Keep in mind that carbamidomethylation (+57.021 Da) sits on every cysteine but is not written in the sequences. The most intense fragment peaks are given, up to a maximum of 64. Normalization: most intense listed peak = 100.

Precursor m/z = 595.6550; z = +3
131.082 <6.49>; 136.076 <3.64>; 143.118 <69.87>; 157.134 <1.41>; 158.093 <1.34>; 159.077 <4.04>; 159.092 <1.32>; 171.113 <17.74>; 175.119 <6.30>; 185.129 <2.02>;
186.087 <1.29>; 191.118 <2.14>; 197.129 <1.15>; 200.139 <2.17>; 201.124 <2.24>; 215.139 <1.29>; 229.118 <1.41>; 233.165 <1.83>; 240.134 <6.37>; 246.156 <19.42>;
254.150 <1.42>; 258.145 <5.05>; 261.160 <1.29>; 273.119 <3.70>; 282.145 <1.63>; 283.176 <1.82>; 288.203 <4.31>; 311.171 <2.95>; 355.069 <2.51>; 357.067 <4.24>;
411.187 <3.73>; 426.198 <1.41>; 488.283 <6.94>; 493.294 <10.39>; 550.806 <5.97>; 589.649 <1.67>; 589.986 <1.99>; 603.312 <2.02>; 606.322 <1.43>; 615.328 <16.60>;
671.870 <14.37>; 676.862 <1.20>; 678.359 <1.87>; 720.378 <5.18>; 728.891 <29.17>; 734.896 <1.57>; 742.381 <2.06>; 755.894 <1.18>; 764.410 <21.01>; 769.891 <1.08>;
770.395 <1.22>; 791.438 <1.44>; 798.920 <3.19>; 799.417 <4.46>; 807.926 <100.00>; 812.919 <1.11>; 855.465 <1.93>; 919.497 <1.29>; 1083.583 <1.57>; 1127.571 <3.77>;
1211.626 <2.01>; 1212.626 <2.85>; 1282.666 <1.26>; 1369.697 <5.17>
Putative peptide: GISANIEDLLRDLEAR 0.99
PTMs: none | Elemental formula: C75H129N23O27 | Monoisotopic mass: 1783.9428 Da | Precursor error: +0.2 ppm | Bonds covered: 11 of 15 | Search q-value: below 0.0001
Labelled peaks: y_1 = 175.119, y_2 = 246.156, y_4 = 488.283, y_5 = 603.312, y_8++ = 493.294, y_9++ = 550.806, y_10++ = 615.328, y_11++ = 671.870, y_12++ = 728.891, y_13++ = 764.410, y_14++ = 807.926, b_2 = 171.113, b_3 = 258.145, y_1-NH3 = 158.093, y_6-NH3 = 742.381, y_7-NH3 = 855.465, y_9-NH3 = 1083.583, y_10-NH3 = 1212.626, y_10-H2O++ = 606.322, y_12-NH3++ = 720.378, y_13-NH3++ = 755.894, y_14-H2O++ = 798.920, y_14-NH3++ = 799.417, b_3-H2O = 240.134, b_4-H2O = 311.171, b_5-NH3 = 426.198, a_2 = 143.118, parent-H2O+++ = 589.649, int(SA-CO) = 131.082, int(SA) = 159.077, int(AN) = 186.087, int(IS) = 201.124, int(DL) = 229.118, int(SAN) = 273.119, parent-H2O+++ isotope = 589.986

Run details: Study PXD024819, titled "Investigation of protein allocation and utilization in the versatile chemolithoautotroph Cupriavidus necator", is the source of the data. The sample originates from Cupriavidus necator H16. Digestion: trypsin. Mass spectrometer Q Exactive HF, fragmentation HCD.